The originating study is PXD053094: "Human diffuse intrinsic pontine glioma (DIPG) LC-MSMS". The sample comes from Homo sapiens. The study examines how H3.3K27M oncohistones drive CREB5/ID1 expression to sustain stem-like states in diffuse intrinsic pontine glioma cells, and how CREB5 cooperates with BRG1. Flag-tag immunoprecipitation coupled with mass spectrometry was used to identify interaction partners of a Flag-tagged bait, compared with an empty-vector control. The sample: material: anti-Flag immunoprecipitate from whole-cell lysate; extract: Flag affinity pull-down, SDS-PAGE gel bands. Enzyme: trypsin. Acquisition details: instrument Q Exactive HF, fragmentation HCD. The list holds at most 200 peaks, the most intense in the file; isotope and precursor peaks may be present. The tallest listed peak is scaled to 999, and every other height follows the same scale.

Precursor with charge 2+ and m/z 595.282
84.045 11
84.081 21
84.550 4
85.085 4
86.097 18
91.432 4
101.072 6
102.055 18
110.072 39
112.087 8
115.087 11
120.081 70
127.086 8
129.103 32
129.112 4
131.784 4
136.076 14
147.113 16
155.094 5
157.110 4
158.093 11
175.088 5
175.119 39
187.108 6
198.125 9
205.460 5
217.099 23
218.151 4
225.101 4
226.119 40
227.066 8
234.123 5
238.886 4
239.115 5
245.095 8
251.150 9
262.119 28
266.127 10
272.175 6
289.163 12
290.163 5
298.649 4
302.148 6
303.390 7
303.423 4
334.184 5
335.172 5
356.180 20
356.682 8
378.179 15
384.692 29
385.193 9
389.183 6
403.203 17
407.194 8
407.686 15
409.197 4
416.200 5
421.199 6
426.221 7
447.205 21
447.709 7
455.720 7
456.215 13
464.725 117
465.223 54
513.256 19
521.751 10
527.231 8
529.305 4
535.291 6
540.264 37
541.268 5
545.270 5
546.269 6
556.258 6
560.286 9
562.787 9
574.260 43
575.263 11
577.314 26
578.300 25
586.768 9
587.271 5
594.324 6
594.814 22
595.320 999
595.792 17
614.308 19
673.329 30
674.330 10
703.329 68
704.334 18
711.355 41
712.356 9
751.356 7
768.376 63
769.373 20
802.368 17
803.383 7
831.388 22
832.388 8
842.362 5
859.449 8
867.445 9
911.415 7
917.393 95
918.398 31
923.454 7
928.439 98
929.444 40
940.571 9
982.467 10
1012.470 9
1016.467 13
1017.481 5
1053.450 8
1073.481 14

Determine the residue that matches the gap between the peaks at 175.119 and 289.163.
A residue mass of 114.043, that of asparagine (N), matches the observed gap of 114.044.

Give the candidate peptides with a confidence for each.
FNPQYHNNR [99%]

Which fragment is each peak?
imm. Q-17 = 84.045 | imm. Q = 101.072 | imm. H = 110.072 | imm. R-17 = 112.087 | imm. F = 120.081 | imm. Y = 136.076 | y1-18 = 157.110 | y1-17 = 158.093 | y1 = 175.119 | a2 = 234.123 | b2-17 = 245.095 | b2 = 262.119 | y2 = 289.163 | y2 M+1 = 290.163 | y3-18 = 385.193 | PQY internal = 389.183 | y3 = 403.203 | y6-17^2 = 407.686 | y6^2 = 416.200 | y7-17^2 = 456.215 | y7^2 = 464.725 | y7^2 M+1 = 465.223 | y8^2 = 521.751 | y4 = 540.264 | y4 M+1 = 541.268 | parent-17^2 = 586.768 | parent-17^2 M+1 = 587.271 | y5 = 703.329 | y5 M+1 = 704.334 | y6 = 831.388 | y6 M+1 = 832.388 | y7-17 = 911.415 | y7 = 928.439 | y7 M+1 = 929.444

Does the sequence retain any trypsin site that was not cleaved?
The peptide contains none.

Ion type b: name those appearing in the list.
b2.

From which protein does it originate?
SPATS2-like protein (SPATS2L, Q9NUQ6), residues 437 to 445.